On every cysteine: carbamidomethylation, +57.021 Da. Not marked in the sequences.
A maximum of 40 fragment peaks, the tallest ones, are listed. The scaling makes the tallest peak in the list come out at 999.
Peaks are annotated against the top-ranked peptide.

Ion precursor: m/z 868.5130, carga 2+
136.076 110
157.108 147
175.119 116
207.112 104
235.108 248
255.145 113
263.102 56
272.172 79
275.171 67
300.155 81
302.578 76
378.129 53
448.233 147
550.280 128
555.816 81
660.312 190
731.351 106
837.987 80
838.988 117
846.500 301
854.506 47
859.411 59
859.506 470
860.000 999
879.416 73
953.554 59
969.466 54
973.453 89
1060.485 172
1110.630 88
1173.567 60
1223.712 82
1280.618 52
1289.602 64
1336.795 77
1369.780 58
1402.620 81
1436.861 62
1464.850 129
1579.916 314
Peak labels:
mz,ion
175.119,y1 +R
272.172,y2 +P
953.554,y9
1369.780,y13
1579.916,y15 +PI
854.506,b8
1110.630,b11 +QAG
555.816,b11^2+
1223.712,b12 +L
1336.795,b13 +L
1464.850,b14 +Q
157.108,y1-H2O
255.145,y2-NH3
1436.861,a14
859.506,precursor-H2O^2+
860.000,precursor-NH3^2+
Peptide candidates:
1. RPITTTLAQAGLLQPR: 0.99
Molecular formula: C76H134N24O22
Precursor error: +0.6 ppm
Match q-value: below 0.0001
Protein: Sulfite reductase [ferredoxin], chloroplastic (KK1_021645, A0A151TLW0)
Measured neutral mass: 1735.011 Da
Stretches of unproven order: P2-I3, T4-L7, Q9-G11

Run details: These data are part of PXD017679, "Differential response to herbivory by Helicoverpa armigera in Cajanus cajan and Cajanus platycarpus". The sample was obtained from Cajanus cajan. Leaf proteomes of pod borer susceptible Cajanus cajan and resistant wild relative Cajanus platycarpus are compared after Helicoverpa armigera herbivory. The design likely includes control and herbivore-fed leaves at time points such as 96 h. Experimental condition: material: leaf. The proteins had been digested by trypsin. These spectra were measured on Q Exactive HF.